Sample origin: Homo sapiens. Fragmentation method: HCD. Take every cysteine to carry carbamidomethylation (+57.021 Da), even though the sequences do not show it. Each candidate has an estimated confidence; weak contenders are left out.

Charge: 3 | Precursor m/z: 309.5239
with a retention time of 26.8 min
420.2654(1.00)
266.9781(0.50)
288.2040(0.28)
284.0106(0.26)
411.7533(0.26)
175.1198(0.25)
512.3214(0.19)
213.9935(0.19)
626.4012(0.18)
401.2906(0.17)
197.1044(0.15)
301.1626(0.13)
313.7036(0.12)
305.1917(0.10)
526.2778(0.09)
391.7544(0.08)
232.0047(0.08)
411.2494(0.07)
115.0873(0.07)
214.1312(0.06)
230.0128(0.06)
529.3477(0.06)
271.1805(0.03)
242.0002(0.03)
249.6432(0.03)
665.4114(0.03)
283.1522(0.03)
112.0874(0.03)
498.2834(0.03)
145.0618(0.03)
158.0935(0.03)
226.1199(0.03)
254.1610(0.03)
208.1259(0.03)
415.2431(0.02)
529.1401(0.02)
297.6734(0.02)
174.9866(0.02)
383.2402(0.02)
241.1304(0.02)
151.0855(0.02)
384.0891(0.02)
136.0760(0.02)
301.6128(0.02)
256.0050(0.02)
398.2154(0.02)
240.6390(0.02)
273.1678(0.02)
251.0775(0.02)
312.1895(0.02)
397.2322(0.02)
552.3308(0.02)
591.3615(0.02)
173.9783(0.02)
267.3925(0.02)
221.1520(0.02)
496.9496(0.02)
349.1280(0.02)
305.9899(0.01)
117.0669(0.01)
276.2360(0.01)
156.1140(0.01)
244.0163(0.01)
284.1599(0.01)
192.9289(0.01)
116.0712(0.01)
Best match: SGRPQLLR (confidence 99%)
Elemental formula: C39H71N15O11
Explained intensity: 63%
Bond coverage: 7 of 7
Protein: KN motif and ankyrin repeat domain-containing protein 4 (KANK4, Q5T7N3)
Residues: 154-161
Taxon: Homo sapiens
Neutral mass: 925.550 Da
Ion assignments: imm R-NH3 (112.0874) | a(2) (117.0669) | b(2) (145.0618) | b(3)++ (151.0855) | y(1)-NH3 (158.0935) | y(1) (175.1198) | int. GR (214.1312) | int. PQ (226.1199) | int. RP (254.1610) | y(2)-NH3 (271.1805) | a(3) (273.1678) | b(3)-H2O (283.1522) | y(2) (288.2040) | b(3) (301.1626) | y(5)-NH3++ (305.1917) | y(5)++ (313.7036) | y(6)-NH3++ (383.2402) | y(6)++ (391.7544) | b(4) (398.2154) | y(3) (401.2906) | y(7)-NH3++ (411.7533) | y(7)++ (420.2654) | a(5) (498.2834) | y(4)-NH3 (512.3214) | b(5) (526.2778) | y(4) (529.3477) | y(5) (626.4012)